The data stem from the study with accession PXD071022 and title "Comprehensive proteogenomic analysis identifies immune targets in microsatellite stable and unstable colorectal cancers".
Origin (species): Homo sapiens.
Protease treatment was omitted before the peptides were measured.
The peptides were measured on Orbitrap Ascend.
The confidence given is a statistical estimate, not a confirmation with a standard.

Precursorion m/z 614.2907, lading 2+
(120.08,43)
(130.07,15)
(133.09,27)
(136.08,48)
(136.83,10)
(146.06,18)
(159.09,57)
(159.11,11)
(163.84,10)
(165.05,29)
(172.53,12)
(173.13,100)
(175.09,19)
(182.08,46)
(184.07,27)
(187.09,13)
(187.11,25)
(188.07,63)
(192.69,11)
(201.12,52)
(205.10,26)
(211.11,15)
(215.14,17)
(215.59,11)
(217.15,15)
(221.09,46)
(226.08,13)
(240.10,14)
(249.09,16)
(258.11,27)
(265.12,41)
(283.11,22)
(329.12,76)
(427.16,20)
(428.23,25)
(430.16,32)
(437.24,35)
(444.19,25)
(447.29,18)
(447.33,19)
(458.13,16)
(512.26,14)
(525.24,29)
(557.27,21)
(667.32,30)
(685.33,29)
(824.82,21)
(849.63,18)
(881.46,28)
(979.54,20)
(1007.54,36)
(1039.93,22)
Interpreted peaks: 182.08 y1; 329.12 y2; 430.16 y3; 258.11 b2; 444.19 b3; 557.27 b4; 685.33 b5; 265.12 y2-64; 525.24 y4-18; 240.10 b2-18; 427.16 b3-17; 667.32 b5-18; 881.46 b7-18; 428.23 internal-WLQ; 136.08 Y immonium; 159.09 W immonium
Assignment: QEWLQLTM(ox)Y [secure]
Precursor mass error: +2.2 ppm
Share of listed intensity explained: 38%
Bond coverage: 7 of 8
Measured neutral mass: 1226.567 Da